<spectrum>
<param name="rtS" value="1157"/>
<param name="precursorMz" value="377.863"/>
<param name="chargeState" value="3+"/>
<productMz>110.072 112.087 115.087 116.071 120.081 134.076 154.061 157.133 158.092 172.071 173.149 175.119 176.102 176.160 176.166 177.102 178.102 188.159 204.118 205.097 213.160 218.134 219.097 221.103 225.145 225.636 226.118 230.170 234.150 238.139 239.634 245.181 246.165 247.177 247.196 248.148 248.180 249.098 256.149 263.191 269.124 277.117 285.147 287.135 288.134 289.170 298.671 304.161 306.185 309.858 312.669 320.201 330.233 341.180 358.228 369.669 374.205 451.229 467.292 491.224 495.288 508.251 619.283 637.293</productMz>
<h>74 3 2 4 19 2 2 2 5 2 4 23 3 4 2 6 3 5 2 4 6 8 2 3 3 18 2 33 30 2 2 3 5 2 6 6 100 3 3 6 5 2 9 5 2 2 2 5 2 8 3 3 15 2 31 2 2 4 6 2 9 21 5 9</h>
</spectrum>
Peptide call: (tmt)-QHEGFER
Confidence: 0.99
Alternatives: none close
Cleavages seen: 6 of 6; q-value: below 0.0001; Protein: Spectrin alpha, erythrocytic 1 (SPTA1, F6ZK25); Position in protein: 1215-1221; Protein's organism: Equus caballus; Precursor neutral mass: 1130.567 Da
Labelled peaks: 110.072 (immonium H), 230.170 (tag ion), 358.228 (b1), 175.119 (y1), 508.251 (y4), 120.081 (immonium F), 330.233 (a1), 637.293 (y5), 495.288 (b2), 248.148 (b2(2+)), 467.292 (a2), 177.102 (int. GF-CO), 158.092 (y1-NH3), 304.161 (y2), 287.135 (y2-NH3), 619.283 (y5-H2O), 205.097 (int. GF), 451.229 (y3), 112.087 (immonium R-NH3), 312.669 (b3(2+)), 341.180 (b4(2+)), 277.117 (int. FE), 239.634 (b2-NH3(2+)), 226.118 (y3(2+)), 491.224 (y4-NH3)

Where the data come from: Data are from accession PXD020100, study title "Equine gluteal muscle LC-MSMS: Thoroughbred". This one is from Equus caballus. The study asks which muscle proteins and pathways underlie susceptibility to recurrent exertional rhabdomyolysis in Thoroughbred racehorses. Gluteus medius biopsies from race-trained mares taken after exercise were compared between healthy controls and RER-susceptible horses (between episodes) by TMT-labelled quantitative proteomics; dantrolene-treated susceptible horses were studied by RNA-seq. The single deposited run is a merged TMT11 multiplex containing all samples. The sample: strain: Thoroughbred; material: gluteus medius muscle; mixed groups: 5 RER-susceptible and 5 control horses in one TMT11 multiplex. Digestion protease: trypsin. Source instrument: Q Exactive HF.